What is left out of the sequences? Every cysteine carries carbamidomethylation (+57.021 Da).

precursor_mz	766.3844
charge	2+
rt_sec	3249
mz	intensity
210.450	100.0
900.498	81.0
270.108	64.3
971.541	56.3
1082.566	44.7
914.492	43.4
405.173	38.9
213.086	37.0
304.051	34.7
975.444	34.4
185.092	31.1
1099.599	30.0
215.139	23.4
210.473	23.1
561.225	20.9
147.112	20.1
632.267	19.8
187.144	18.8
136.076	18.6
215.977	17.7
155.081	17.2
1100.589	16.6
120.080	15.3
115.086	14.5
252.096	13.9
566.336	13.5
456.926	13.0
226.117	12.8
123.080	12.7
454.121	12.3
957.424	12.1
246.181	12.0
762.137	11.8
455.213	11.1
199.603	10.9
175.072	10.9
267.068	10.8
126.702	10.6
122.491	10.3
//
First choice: DPGYQAPIDESLVK (99%)
Mods: none
Molecular formula: C68H106N16O24
Theoretical neutral mass: 1530.7566 Da
Share of listed intensity explained: 49%
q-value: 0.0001
Species: Toxoplasma gondii
Neutral mass: 1530.754 Da
Assigned peaks:
y1 147.11
y2 246.18
y8 900.50
y9 971.54
y10 1099.60
b2 213.09
b3 270.11
b5 561.23
b6 632.27
b9 957.42
y10-NH3 1082.57
b3-H2O 252.10
a2 185.09
internal PG 155.08
internal PIDE 455.21
imm. Y 136.08

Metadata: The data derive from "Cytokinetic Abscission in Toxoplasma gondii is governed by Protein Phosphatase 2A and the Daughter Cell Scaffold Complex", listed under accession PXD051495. Organism of origin: Toxoplasma gondii. Peptides were produced with trypsin as the protease. Instrument used: Q Exactive HF.